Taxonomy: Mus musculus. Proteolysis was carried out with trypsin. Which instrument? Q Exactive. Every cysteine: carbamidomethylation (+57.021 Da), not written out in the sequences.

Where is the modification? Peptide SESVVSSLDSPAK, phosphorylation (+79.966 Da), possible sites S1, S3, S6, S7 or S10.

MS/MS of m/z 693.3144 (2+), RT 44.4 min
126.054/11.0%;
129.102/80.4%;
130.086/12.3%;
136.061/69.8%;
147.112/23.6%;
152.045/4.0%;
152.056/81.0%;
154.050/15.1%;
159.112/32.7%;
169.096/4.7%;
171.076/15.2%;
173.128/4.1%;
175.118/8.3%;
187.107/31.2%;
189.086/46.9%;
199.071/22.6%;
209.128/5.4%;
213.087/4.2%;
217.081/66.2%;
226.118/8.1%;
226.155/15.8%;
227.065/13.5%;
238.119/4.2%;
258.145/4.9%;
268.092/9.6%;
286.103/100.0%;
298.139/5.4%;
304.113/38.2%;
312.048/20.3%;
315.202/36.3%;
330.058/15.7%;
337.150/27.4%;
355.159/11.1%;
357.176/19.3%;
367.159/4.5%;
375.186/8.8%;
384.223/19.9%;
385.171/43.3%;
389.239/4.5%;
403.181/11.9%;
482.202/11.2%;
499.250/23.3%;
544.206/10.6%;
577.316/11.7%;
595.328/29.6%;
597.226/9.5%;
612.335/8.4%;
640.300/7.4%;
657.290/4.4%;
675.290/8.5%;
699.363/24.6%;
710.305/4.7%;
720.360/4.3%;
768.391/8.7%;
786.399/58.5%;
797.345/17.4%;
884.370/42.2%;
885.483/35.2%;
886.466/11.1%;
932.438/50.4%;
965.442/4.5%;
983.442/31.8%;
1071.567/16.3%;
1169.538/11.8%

The modification is assigned to S10: SESVVSSLDS(+79.97)PAK. Checked against y4+ at 482.202, y5+ at 597.226 and y6+ at 710.305: S10 fits, no fit for S7. Evidence: y4+ at 482.202, y5+ at 597.226 and y7+ at 797.345. Fits S10. Does not fit S6. ion(s): b3+ at 304.113, y8+ at 884.370 and y9+ at 983.442 | fits: S10 | does not fit: S3.

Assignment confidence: 99%
Matched peaks:
ion	m/z
y1+	147.112
y3+	315.202
y4+	482.202
y5+	597.226
y6+	710.305
y7+	797.345
y8+	884.370
y9+	983.442
y11+	1169.538
b2+	217.081
b3+	304.113
b4+	403.181
y1-H2O+	129.102
y1-NH3+	130.086
y4-H3PO4+	384.223
y5-H3PO4+	499.250
y6-H3PO4+	612.335
y7-H3PO4+	699.363
y8-H3PO4+	786.399
y11-H3PO4+	1071.567
b2-H2O+	199.071
b3-H2O+	286.103
b4-H2O+	385.171
a2+	189.086
a4+	375.186
int(SV-CO)	159.112
int(PA)	169.096
int(SV)	187.107